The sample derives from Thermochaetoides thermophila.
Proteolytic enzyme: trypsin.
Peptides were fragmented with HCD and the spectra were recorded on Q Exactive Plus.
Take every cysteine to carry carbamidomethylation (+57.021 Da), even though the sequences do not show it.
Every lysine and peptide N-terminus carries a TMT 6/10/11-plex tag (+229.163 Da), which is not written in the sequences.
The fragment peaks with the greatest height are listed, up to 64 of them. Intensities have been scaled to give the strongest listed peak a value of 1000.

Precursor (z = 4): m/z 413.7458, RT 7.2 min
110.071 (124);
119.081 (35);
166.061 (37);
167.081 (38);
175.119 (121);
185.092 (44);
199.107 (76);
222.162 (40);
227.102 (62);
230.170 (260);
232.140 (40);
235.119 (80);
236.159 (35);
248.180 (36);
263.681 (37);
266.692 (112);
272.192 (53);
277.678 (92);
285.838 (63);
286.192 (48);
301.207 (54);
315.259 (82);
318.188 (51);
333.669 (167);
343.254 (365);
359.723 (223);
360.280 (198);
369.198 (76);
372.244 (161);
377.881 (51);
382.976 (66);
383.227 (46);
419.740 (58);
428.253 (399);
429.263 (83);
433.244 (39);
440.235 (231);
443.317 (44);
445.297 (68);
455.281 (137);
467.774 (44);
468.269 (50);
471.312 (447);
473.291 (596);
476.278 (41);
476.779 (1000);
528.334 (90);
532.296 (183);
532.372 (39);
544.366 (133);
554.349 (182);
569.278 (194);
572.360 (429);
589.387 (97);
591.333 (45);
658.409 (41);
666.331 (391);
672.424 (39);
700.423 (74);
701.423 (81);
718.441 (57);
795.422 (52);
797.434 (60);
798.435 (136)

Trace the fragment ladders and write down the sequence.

Taking the precursor at m/z 413.7458 with its charge of 4+, we get a neutral mass of 1650.954 Da.

Series: y; read from: C-terminus; start: water plus a proton (19.018):
y1 175.119: +156.101 = R
y2 532.372: +357.253 = K(+229.16)
y ion 718.441: +186.069 = maybe W, or A + D, or E + G; order not shown
Interval from the last y ion to the full peptide (MH+): 933.52 = a stretch that the mass alone does not identify

b ladder, read from the N-terminal end, beginning with a proton (1.007):
b1 343.254: +342.247 = L/I with the terminal +229.16
b2 471.312: +128.058 = Q
b3 572.360: +101.048 = T
b4 700.423: +128.063 = Q

Joining the ladders at b 700.423 and y 718.441: 234.10 = maybe A + Y, or F + S, or H + P; order not shown

Putting the steps together: LQTQ[234.10][186.069]KR. This is not a full sequence. Mass does not tell L from I, so L stands for either.

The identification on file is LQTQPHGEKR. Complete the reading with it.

PH accounts for the 234.10 gap (calc. 234.112).
GE accounts for the 186.069 gap (calc. 186.064).
Total: 1650.957 Da calculated, 1650.954 Da from the precursor.

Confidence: 0.99
What each peak is: 110.071 immonium H; 175.119 y1; 230.170 intact tag; 235.119 int PH; 266.692 y2++; 285.838 y5+++; 315.259 a1; 318.188 y6+++; 343.254 b1; 359.723 y4++; 419.740 y5-NH3++; 428.253 y5++; 443.317 a2; 468.269 y6-NH3++; 471.312 b2; 476.779 y6++; 532.296 y7-NH3++; 532.372 y2; 544.366 a3; 554.349 b3-H2O; 572.360 b3; 591.333 y8++; 672.424 a4; 700.423 b4; 718.441 y4
Likely also present: AATVPEAHGR [z=3] - 232.140 y2; 369.198 y3; 372.244 b2; 440.235 y4; 473.291 b3; 569.278 y5; 666.331 y6